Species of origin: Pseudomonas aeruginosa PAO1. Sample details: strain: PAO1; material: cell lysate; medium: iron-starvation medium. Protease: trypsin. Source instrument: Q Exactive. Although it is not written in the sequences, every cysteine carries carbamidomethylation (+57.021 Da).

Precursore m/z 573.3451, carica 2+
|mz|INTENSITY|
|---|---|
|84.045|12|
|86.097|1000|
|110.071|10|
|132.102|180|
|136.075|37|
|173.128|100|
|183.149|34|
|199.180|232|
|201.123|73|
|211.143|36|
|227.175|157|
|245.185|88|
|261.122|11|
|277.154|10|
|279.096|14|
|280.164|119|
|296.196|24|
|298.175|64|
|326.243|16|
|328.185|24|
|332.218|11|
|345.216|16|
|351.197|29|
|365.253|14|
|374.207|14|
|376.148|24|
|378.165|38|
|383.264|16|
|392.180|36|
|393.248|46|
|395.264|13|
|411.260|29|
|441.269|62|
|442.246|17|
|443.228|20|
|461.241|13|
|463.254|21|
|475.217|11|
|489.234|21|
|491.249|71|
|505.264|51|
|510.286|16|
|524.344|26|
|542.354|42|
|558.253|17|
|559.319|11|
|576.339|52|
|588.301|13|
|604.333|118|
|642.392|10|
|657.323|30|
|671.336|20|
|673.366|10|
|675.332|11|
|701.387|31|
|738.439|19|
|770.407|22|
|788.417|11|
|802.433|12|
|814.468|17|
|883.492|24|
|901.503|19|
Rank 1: LIVDYPLSIL
Probability correct: 0.99
Precursor error: +1.1 ppm; Share of listed intensity explained: 84%; Backbone bonds with an ion: 8 of 9; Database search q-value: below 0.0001; From protein: Porin D (oprD, P32722); Location: 434-443; Taxon: Pseudomonas aeruginosa; Neutral mass: 1144.676 Da; Residues the ladder does not order: none
Matched peaks:
m/z 132.10: y1 +L
m/z 245.19: y2 +I
m/z 332.22: y3 +S
m/z 542.35: y5 +PL
m/z 227.18: b2 +LI
m/z 326.24: b3 +V
m/z 441.27: b4 +D
m/z 604.33: b5 +Y
m/z 701.39: b6 +P
m/z 814.47: b7 +L
m/z 901.50: b8 +S
m/z 524.34: y5-H2O
m/z 802.43: y7-H2O
m/z 883.49: b8-H2O
m/z 199.18: a2
m/z 576.34: a5
m/z 173.13: internal LS-CO
m/z 183.15: internal PL-CO
m/z 201.12: internal LS
m/z 211.14: internal PL
m/z 261.12: internal YP
m/z 279.10: internal DY
m/z 280.16: internal PLS-H2O
m/z 298.18: internal PLS
m/z 328.19: internal IVD
m/z 374.21: internal YPL
m/z 376.15: internal DYP
m/z 378.17: internal VDY
m/z 411.26: internal PLSI
m/z 461.24: internal YPLS
m/z 475.22: internal VDYP
m/z 489.23: internal DYPL
m/z 491.25: internal IVDY
m/z 86.10: L/I immonium
m/z 136.08: Y immonium